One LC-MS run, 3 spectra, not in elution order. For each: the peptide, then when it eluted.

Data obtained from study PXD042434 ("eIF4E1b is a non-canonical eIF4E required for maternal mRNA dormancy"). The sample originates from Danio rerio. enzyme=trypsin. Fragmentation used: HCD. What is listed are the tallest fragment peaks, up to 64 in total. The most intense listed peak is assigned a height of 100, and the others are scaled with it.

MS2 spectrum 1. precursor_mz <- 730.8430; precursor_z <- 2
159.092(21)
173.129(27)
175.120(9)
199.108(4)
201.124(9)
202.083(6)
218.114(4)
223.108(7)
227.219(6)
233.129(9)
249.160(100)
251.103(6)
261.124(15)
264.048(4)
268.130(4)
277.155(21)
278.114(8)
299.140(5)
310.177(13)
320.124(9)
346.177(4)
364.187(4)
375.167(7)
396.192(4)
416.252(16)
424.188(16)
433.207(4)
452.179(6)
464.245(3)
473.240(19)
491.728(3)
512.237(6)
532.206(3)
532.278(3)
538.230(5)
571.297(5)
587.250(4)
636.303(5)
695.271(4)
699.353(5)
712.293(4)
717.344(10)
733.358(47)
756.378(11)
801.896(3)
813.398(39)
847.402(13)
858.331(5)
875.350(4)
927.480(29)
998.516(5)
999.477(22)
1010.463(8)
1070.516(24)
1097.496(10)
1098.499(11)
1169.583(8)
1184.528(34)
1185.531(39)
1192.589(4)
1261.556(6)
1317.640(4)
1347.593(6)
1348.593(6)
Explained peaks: 249.160 = a2; 277.155 = b2; 310.177 = y2; 346.177 = b3-H2O; 364.187 = b3; 375.167 = int YNP; 424.188 = int PYY; 433.207 = b4-H2O; 452.179 = int SSYN; 473.240 = y3; 538.230 = int YNPY; 587.250 = int PYYY; 636.303 = y4; 733.358 = y5; 847.402 = y6; 1010.463 = y7; 1097.496 = y8; 1098.499 = y8 M+1; 1184.528 = y9; 1185.531 = y9 M+1; 1347.593 = y10; 1348.593 = y10 M+1
Matches: {"LYSSYNPYYYK": "high, 99%"}
Retention time: 66.8 min

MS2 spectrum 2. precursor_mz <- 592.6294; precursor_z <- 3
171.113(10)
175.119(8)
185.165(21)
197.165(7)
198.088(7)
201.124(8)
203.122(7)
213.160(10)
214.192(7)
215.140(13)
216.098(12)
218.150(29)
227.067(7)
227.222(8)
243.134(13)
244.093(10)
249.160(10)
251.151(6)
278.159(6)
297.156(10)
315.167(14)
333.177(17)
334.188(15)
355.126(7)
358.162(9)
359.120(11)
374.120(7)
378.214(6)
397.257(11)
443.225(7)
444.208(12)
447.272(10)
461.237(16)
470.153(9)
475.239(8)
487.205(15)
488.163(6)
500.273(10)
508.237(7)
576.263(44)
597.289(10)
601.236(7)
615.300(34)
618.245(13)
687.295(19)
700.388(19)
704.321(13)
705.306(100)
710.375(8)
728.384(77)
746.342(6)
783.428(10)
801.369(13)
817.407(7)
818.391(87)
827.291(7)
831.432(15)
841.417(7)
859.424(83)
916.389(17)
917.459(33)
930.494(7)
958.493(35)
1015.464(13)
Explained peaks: 185.165 = int VI-CO; 201.124 = y2-NH3; 213.160 = int VI; 214.192 = a2; 215.140 = int IE-CO; 216.098 = int DQ-CO; 218.150 = y2; 243.134 = int IE; 244.093 = int DQ; 315.167 = y3-H2O; 333.177 = y3; 358.162 = int EDL; 359.120 = int DQN(deam); 374.120 = int EED; 443.225 = y4-H2O; 444.208 = y4-NH3; 461.237 = y4; 487.205 = int IEED; 488.163 = int EDQN(deam); 500.273 = b4; 576.263 = y5; 597.289 = b5-H2O; 615.300 = b5; 687.295 = y6-H2O; 700.388 = a6; 705.306 = y6; 710.375 = b6-H2O; 728.384 = b6; 801.369 = y7-NH3; 818.391 = y7; 831.432 = a7; 841.417 = b7-H2O; 859.424 = b7; 917.459 = y8; 930.494 = a8; 958.493 = b8
Matches: {"KIEEDLMVIEDQN(deam)AK": "fairly high, 95%"}
Retention time: 68.7 min

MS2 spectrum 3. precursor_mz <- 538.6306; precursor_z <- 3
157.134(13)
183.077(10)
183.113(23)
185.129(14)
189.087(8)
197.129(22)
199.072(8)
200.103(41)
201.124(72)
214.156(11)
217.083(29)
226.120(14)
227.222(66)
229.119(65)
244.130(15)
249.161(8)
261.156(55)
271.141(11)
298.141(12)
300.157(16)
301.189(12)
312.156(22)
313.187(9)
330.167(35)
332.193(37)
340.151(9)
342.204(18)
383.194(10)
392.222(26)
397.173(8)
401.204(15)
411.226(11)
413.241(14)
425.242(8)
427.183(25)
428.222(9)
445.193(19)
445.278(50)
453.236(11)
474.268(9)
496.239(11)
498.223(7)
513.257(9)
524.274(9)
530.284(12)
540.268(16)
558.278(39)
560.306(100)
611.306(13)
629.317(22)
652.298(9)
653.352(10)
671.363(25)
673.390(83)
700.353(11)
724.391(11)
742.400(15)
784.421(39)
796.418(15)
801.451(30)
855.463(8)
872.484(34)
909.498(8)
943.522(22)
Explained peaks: 157.134 = int LA-CO; 185.129 = int LA; 189.087 = int SE-CO; 199.072 = int SE-H2O; 200.103 = int AQ; 201.124 = a2; 217.083 = int SE; 229.119 = b2; 244.130 = y2-NH3; 261.156 = y2; 271.141 = int AAQ; 300.157 = int DLA; 312.156 = int LSE-H2O; 313.187 = int AQI; 330.167 = int LSE; 332.193 = y3; 342.204 = b3; 392.222 = y7-H2O 2+; 401.204 = int SELA; 411.226 = b4-H2O; 413.241 = int IDLA; 445.193 = int DLSE; 445.278 = y4; 530.284 = a5; 540.268 = b5-H2O; 558.278 = b5; 560.306 = y5; 653.352 = b6-H2O; 671.363 = b6; 673.390 = y6; 724.391 = b7-H2O; 742.400 = b7; 784.421 = y7-NH3; 801.451 = y7; 855.463 = y8-NH3; 872.484 = y8; 943.522 = y9
Matches: {"LDLSELAAQIDLANK": "high, 99%"}
Retention time: 116.2 min